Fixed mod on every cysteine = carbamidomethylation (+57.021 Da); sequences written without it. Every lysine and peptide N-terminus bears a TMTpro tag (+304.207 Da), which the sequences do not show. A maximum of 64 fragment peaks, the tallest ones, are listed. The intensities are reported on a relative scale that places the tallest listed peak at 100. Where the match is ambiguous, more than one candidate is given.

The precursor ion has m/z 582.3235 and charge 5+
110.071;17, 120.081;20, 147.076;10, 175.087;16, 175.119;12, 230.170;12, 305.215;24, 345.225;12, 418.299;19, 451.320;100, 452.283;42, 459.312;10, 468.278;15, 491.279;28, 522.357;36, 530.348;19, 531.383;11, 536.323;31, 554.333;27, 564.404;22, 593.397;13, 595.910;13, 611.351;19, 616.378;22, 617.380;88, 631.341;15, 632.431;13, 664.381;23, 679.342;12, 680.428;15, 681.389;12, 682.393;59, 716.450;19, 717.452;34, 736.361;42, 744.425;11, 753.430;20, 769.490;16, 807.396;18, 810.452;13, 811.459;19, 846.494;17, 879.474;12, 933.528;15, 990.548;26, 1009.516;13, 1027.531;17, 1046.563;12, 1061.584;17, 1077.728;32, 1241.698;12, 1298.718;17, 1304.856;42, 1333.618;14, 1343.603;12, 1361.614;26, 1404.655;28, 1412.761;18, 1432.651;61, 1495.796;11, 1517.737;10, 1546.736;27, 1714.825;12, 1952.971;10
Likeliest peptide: IITHPNFNGNTLDNDIM[+15.9949]LIK - strong, 90%
PTMs: oxidation on M17 | Elemental formula: C117[13C]14H213N29[15N]4O38S | Calculated monoisotopic mass: 2906.5821 Da | Precursor mass error: -0.3 ppm | Explained intensity: 22% | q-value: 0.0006 | Protein match: Trypsin (P00761) | Residues whose order the peaks leave open: P5-N8, T11-L18
Interpreted peaks:
  110.071 imm(H)
  120.081 imm(F)
  305.215 intact tag
  418.299 b1
  451.320 y1
  531.383 b2
  564.404 y2
  632.431 b3
  769.490 b4
  1241.698 b8
  1298.718 b9
  1412.761 b10
  1495.796 b11-H2O
  1952.971 b15-H2O

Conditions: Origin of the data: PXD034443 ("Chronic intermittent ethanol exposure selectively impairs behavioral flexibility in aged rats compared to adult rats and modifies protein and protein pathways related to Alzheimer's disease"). The analysed material came from Rattus norvegicus. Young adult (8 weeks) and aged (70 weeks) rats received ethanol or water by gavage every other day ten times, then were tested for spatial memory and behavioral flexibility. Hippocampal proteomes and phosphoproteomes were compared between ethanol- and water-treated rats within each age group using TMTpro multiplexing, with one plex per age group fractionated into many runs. The sample: material: hippocampus; time: aged (70 weeks old at start); tmt mix: ethanol gavage and water gavage rats; fraction: 9. Digestion enzyme: trypsin. Spectra from Q Exactive HF.